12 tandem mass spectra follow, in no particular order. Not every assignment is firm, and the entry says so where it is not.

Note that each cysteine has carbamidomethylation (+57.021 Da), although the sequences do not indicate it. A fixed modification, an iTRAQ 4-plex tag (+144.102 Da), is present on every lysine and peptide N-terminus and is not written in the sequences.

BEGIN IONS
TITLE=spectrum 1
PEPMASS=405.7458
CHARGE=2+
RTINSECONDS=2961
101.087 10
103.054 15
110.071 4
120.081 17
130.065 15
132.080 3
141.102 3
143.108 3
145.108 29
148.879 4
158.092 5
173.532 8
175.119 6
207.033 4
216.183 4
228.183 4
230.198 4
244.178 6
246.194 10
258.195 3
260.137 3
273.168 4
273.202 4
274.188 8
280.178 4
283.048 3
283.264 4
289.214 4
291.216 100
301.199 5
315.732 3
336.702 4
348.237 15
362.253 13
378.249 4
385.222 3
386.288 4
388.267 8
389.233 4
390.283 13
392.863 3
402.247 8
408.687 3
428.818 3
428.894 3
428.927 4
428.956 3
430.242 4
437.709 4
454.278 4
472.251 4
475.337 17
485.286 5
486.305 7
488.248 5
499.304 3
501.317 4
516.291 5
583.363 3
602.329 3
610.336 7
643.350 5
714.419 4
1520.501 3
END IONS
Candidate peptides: unknown

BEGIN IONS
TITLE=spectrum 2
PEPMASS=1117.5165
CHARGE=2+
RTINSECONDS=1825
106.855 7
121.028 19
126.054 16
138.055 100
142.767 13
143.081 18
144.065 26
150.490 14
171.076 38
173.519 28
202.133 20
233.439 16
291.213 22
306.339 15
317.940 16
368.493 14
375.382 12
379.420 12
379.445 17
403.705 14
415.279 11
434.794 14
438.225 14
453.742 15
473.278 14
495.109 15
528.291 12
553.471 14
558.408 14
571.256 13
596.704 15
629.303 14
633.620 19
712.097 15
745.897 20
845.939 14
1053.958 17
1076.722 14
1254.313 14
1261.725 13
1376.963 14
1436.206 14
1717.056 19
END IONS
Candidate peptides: no peptide assigned

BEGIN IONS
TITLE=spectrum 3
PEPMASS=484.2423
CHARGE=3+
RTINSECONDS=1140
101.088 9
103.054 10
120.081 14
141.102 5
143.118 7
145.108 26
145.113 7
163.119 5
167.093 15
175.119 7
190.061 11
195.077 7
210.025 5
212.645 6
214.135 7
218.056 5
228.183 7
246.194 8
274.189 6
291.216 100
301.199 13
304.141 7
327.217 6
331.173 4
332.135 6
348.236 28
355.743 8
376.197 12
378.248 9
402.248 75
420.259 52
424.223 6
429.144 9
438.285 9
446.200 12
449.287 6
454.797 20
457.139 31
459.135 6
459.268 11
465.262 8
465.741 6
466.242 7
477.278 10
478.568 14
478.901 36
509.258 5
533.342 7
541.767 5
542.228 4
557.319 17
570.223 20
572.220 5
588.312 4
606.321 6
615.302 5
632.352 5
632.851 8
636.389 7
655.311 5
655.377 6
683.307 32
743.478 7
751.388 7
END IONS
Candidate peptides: none found

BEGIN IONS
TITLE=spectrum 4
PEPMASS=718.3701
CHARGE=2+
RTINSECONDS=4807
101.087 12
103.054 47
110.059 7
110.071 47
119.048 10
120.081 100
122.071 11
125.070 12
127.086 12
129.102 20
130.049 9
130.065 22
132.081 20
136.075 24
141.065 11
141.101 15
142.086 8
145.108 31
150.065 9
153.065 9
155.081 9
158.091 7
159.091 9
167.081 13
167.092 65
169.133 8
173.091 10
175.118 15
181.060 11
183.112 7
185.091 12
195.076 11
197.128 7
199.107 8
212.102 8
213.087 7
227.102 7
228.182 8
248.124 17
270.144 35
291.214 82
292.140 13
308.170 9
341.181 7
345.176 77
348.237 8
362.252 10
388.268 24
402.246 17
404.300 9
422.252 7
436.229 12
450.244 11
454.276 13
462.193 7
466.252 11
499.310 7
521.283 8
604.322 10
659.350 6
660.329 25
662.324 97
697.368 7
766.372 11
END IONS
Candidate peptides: no peptide assigned

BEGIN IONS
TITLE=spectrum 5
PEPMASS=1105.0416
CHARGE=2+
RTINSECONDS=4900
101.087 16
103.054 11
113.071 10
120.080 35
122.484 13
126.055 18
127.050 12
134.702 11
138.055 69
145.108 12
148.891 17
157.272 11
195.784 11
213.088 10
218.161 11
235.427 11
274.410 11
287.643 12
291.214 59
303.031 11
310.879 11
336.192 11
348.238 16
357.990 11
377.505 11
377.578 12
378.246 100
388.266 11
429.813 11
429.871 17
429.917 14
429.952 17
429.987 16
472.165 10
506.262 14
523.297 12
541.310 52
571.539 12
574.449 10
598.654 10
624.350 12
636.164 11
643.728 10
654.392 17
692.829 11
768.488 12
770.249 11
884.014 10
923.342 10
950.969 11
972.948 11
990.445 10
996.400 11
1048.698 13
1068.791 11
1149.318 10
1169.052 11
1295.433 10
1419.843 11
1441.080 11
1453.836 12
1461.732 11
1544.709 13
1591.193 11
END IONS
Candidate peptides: none found

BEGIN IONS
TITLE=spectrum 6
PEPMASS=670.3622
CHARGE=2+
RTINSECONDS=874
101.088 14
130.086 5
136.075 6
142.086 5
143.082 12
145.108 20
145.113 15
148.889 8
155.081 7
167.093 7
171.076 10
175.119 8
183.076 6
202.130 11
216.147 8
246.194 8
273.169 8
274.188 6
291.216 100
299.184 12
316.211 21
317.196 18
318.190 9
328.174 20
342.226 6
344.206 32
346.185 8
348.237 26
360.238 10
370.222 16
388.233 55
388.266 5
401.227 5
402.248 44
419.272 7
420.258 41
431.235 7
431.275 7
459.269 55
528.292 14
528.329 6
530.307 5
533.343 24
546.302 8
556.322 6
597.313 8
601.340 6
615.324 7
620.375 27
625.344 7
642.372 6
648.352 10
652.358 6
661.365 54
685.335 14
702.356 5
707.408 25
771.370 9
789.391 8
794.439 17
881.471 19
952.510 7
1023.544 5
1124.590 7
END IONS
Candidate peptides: {"AQAEERYGK": 0.40, "something unlisted": 0.60}
Interpreted peaks: 291.216 y1, 348.237 y2, 1124.590 y8, 216.147 b1, 344.206 b2, 274.188 y1-NH3, 316.211 a2, 661.365 precursor-H2O(2+), 136.075 imm(Y)

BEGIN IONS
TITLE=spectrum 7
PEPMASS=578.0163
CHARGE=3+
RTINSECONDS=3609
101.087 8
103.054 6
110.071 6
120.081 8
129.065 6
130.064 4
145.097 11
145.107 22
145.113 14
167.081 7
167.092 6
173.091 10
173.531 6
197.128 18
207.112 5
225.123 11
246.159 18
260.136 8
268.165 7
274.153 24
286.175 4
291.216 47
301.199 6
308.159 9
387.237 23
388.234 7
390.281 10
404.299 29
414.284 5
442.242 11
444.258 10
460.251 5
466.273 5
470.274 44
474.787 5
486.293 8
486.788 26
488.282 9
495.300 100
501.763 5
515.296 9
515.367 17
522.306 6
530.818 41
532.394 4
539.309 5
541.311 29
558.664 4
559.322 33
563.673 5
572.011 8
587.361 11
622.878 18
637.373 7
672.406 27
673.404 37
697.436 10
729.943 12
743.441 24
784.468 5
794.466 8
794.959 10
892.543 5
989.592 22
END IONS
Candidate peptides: none found

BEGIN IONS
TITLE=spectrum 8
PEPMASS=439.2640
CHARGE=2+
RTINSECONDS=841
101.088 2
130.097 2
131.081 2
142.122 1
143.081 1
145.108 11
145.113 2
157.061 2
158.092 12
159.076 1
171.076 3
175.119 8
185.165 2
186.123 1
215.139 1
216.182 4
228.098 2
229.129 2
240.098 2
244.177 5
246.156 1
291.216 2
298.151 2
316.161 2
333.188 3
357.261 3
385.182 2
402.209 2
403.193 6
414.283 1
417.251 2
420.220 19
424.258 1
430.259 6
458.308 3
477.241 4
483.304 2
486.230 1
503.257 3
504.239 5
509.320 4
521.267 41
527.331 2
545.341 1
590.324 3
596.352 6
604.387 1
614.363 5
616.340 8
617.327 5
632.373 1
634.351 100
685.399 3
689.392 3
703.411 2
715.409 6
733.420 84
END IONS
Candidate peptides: {"VVTTSAR": 0.30, "TVLSSAR": 0.25, "something unlisted": 0.45}
Interpreted peaks, taking the likeliest candidate: 175.119 y1, 246.156 y2, 333.188 y3, 634.351 y6, 244.177 b1, 545.341 b4, 632.373 b5, 703.411 b6, 158.092 y1-NH3, 229.129 y2-NH3, 316.161 y3-NH3, 616.340 y6-H2O, 617.327 y6-NH3, 527.331 b4-H2O, 614.363 b5-H2O, 685.399 b6-H2O, 216.182 a1, 430.259 precursor-H2O(2+), 131.081 int. SA-CO, 159.076 int. SA, 145.108 tag ion

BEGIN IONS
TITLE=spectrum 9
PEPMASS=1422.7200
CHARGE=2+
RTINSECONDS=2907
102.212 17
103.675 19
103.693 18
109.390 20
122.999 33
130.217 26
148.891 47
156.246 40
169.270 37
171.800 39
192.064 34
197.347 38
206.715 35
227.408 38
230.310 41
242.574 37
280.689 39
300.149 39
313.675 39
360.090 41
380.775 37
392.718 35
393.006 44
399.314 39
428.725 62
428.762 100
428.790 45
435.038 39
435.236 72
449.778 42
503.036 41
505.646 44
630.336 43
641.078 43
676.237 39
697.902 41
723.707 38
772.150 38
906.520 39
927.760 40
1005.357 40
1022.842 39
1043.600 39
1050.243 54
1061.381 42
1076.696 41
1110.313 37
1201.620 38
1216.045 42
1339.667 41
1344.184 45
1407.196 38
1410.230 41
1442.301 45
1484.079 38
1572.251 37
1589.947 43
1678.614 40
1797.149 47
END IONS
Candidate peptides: no reliable match

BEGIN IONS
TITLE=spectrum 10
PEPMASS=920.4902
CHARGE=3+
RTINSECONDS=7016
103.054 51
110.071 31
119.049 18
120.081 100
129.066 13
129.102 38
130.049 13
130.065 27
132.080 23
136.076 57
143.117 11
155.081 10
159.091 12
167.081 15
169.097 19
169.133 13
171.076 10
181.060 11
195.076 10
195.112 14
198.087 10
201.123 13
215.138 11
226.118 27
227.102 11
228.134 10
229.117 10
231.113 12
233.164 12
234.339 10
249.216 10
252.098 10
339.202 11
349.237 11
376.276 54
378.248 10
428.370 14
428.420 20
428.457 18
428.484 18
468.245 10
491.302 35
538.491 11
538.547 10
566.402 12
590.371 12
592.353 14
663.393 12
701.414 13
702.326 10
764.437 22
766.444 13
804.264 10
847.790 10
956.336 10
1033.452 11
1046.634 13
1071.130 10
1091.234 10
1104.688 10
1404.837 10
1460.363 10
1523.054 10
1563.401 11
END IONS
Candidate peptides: unidentified

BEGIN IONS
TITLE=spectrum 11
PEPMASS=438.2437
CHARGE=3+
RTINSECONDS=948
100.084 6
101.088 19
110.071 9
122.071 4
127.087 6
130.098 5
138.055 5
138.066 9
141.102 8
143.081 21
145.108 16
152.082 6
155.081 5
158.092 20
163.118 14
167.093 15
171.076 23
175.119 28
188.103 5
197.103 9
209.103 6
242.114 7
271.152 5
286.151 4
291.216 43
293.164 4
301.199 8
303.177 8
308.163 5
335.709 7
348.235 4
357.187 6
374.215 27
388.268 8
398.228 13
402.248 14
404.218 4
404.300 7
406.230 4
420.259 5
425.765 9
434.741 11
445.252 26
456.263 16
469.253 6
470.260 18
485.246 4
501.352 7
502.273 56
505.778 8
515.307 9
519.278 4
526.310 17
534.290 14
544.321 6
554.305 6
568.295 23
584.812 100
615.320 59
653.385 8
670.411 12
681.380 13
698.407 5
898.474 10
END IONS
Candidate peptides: {"GPTGPRGSRGAR": 0.40, "something unlisted": 0.60}
Interpreted peaks: 175.119 y1, 303.177 y3, 554.305 b5, 505.778 b9(2+), 534.290 b10(2+), 158.092 y1-NH3, 286.151 y3-NH3, 293.164 y6-H2O(2+), 526.310 a5, 145.108 tag ion

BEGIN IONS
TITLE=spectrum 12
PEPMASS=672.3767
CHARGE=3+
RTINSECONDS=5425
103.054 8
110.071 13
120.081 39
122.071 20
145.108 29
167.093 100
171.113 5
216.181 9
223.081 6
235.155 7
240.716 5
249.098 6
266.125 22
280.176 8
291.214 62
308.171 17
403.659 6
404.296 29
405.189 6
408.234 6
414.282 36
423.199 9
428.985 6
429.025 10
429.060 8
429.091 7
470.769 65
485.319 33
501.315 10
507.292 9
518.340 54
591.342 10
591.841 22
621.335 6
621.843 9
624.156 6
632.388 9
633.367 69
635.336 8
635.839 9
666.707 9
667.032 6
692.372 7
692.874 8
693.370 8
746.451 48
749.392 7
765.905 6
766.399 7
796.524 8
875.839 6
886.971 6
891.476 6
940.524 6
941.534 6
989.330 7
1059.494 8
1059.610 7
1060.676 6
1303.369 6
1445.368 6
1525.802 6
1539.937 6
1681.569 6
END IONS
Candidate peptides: unknown

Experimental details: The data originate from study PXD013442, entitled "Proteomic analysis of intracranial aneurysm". Origin (species): Homo sapiens. Sample conditions: material: brain vessel tissue; groups in itraq mix: control and three intracranial aneurysm subgroups (pooled). The proteins underwent trypsin digestion. Mass spectrometer: LTQ Orbitrap. Fragmentation method: HCD.